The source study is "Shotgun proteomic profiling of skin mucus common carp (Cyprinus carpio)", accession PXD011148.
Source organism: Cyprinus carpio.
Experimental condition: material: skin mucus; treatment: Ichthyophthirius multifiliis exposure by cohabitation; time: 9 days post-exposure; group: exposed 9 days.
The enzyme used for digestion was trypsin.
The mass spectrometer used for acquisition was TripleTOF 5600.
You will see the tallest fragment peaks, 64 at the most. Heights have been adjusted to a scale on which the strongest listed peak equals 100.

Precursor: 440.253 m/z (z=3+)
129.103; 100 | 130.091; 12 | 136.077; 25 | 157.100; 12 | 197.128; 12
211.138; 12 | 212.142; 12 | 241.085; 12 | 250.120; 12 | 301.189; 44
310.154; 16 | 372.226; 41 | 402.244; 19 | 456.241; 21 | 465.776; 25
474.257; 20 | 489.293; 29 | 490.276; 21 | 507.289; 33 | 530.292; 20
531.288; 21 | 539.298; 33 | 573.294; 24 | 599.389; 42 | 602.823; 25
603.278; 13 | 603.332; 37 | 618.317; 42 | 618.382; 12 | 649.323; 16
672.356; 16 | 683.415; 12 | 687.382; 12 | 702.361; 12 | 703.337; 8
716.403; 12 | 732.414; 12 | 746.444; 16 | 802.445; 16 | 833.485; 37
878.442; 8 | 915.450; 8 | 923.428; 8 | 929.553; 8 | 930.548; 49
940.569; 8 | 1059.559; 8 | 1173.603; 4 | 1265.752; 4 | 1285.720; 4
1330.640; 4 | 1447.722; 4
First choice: IKM[+15.9949]PSFGLKGPK (0.30); alternatively IKM[+15.9949]PSFGIKGPK (0.30); alternatively LKM[+15.9949]PSFGLKGPK (0.30)
I/L variants: identical fragment masses.
Precursor neutral mass: 1317.737 Da
Interpreted peaks, taking the likeliest candidate: 129.103 y1-H2O+; 930.548 y9+; 301.189 y3+; 599.389 y6+; 603.332 y11++; 833.485 y8+; 539.298 y10++; 465.776 y9++; 530.292 y10-H2O++; 746.444 y7+; 702.361 b6-H2O+; 703.337 b6-NH3+; 1059.559 y10-H2O+